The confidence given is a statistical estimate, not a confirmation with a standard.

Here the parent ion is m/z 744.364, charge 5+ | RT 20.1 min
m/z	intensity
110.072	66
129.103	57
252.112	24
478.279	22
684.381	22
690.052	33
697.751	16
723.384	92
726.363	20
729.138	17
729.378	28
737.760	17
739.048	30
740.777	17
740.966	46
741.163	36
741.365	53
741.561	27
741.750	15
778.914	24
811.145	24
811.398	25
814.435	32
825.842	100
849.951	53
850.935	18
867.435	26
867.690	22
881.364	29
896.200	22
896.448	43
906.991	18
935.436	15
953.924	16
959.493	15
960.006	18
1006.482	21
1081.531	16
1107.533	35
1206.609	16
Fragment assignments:
825.84: y17 2+
953.92: y19 2+ +KQ
252.11: b2 +HN
478.28: b4 +LL
729.38: b13 2+
778.91: b14 2+ +V
814.44: b15 2+ +A
849.95: b16 2+ +A
690.05: b19 3+ +LKQ
881.36: y18-NH3 2+
740.97: precursor-NH3 5+
110.07: immonium H
741.16: precursor-NH3 5+ 13C
741.37: precursor-NH3 5+ 13C2
741.56: precursor-NH3 5+ 13C3
Peptide: HNLLPPRENMSPAVAALKQPEAGEADHGETEHGGTG, weak
Observed mass: 3716.784 Da

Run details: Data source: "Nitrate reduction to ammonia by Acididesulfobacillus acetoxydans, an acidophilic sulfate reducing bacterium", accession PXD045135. The sample was prepared from Acididesulfobacillus acetoxydans. Sample details: strain: DSM 29876; material: cells; medium: anoxic basal medium with glycerol and yeast extract; time: mid-exponential phase; treatment: sulfate as electron acceptor (20 mM sulfate). Enzyme: trypsin. Recorded with HCD fragmentation (instrument: Orbitrap Exploris 480).